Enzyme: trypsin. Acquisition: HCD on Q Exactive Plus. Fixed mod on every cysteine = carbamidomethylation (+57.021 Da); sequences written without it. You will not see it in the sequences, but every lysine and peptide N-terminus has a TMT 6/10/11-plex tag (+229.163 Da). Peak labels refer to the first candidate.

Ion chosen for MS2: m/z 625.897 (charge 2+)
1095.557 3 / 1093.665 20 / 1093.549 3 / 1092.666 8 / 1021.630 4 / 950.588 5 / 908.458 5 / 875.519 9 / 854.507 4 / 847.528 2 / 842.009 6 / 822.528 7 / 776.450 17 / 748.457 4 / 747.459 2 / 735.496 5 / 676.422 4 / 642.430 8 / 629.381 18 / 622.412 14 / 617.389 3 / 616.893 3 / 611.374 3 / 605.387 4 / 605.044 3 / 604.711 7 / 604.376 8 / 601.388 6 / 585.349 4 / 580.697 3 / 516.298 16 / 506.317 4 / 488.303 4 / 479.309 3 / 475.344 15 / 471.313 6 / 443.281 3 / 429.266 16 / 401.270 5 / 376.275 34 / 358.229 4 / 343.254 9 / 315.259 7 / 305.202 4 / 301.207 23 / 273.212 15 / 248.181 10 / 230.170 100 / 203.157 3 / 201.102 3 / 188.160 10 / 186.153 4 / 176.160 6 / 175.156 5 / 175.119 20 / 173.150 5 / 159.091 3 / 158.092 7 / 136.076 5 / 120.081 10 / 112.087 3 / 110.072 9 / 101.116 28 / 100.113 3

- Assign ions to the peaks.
  376.28 -> y1, 475.34 -> y2, 622.41 -> y3, 735.50 -> y4, 822.53 -> y5, 950.59 -> y6, 301.21 -> b1, 429.27 -> b2, 516.30 -> b3, 629.38 -> b4, 776.45 -> b5, 875.52 -> b6, 605.39 -> y3-NH3, 611.37 -> b4-H2O, 273.21 -> a1, 401.27 -> a2, 488.30 -> a3, 601.39 -> a4, 748.46 -> a5, 847.53 -> a6, 616.89 -> precursor-H2O 2+, 617.39 -> precursor-NH3 2+, 120.08 -> immonium F, 230.17 -> tag ion

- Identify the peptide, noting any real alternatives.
  AQSLFVK - 99%

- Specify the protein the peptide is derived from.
  Dedicator of cytokinesis protein 11 (Dock11, A2AF47), residues 96 to 102.

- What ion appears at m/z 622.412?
  The signal at m/z 622.412 corresponds to y3, namely the last 3 residues (FVK), charge 1+.